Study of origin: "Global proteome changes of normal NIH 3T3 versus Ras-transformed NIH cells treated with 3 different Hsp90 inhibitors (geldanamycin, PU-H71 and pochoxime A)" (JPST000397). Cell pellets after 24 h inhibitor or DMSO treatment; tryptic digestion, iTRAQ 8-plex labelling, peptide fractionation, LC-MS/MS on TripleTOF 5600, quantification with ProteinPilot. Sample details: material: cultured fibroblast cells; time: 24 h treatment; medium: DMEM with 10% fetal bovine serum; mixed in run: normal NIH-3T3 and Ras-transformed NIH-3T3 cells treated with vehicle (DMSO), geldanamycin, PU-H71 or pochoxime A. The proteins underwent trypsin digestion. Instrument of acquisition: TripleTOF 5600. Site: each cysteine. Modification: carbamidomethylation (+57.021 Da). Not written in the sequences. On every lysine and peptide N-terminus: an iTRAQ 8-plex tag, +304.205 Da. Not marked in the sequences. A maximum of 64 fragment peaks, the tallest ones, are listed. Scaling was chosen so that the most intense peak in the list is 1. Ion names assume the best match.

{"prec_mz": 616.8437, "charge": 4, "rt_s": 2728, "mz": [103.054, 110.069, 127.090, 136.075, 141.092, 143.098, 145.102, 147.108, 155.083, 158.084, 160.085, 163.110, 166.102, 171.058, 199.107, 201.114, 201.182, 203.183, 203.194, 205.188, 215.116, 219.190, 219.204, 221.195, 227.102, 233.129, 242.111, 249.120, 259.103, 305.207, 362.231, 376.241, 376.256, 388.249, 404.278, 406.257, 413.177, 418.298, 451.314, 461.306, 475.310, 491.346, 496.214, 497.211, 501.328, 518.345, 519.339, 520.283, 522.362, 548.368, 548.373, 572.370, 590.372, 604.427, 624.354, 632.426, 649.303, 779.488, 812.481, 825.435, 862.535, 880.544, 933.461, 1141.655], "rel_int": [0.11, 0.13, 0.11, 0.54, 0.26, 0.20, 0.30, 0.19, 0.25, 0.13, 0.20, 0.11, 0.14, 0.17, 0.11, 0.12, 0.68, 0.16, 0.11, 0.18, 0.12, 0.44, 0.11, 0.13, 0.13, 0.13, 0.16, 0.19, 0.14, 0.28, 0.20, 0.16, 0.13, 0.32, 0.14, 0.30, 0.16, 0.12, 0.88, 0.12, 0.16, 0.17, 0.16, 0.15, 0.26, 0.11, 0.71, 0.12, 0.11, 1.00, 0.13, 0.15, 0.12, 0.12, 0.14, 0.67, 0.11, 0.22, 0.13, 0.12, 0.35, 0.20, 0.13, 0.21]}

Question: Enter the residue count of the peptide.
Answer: Residues: 17.

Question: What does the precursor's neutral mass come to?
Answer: Taking the proton mass 1.00728 off the m/z and then multiplying by 4 gives 2463.346 Da.

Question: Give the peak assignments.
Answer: 451.314: y1 +K; 548.373: y2 +P; 812.481: y4 +TY; 406.257: b1 +T; 519.339: b2 +L; 632.426: b3 +L; 779.488: b4 +F; 880.544: b5 +T; 1141.655: b7 +FN; 501.328: b2-H2O; 862.535: b5-H2O; 491.346: a2; 604.427: a3; 242.111: PGS internal; 259.103: SGN internal; 413.177: PGSGN internal; 136.075: imm(Y)

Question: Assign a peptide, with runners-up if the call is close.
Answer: TLLFTFNVPGSGNTYPK
Probability: 99%

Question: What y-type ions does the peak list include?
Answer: y1, y2 and y4.

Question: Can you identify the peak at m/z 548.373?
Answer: Ion: y2. m/z: 548.373. Corresponds to the last 2 residues (PK), charge 1+.